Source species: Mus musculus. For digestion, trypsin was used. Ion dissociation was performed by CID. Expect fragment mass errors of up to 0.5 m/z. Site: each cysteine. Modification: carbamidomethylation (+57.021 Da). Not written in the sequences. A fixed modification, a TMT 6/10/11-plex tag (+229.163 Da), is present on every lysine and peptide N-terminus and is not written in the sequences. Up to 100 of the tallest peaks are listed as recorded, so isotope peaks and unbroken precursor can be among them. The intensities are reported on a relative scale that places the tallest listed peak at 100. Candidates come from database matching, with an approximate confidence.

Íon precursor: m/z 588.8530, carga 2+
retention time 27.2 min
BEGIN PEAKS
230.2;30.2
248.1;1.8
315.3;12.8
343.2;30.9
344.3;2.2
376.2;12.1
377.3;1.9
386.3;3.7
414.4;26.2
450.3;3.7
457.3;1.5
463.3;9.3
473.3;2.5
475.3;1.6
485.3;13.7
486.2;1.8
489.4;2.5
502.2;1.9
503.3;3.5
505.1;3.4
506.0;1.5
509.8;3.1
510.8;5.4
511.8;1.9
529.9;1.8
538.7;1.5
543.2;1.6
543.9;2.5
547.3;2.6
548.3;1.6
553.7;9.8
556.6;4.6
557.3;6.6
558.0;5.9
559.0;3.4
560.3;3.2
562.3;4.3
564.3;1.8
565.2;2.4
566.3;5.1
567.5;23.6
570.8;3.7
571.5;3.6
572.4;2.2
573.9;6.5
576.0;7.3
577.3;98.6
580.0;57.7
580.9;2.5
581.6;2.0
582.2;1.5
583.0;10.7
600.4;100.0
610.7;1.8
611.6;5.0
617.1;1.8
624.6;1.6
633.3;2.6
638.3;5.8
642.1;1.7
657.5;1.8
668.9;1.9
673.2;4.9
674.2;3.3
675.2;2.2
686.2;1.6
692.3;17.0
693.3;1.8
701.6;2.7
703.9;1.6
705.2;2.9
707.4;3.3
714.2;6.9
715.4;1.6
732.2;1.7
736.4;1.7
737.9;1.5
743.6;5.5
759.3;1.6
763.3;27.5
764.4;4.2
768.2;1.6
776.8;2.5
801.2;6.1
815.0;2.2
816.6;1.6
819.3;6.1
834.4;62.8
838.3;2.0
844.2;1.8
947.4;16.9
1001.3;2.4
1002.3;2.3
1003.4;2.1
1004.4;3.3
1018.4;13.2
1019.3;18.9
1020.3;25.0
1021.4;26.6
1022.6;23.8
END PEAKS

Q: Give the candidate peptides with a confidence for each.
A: LAADNSK
Assignment confidence: 99%

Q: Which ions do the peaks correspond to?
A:
376.2,y_1
463.3,y_2
577.3,y_3
692.3,y_4
763.3,y_5
834.4,y_6
343.2,b_1
414.4,b_2
485.3,b_3
600.4,b_4
315.3,a_1
386.3,a_2
580.0,prec-18^2
377.3,y_1 M+1
486.2,b_3 M+1
693.3,y_4 M+1
764.4,y_5 M+1

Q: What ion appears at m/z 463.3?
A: The ion y_2 accounts for m/z 463.3: the last 2 residues (SK), charge 1+.

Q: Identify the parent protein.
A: Interferon regulatory factor 3 (Irf3, P70671), residues 92 to 98.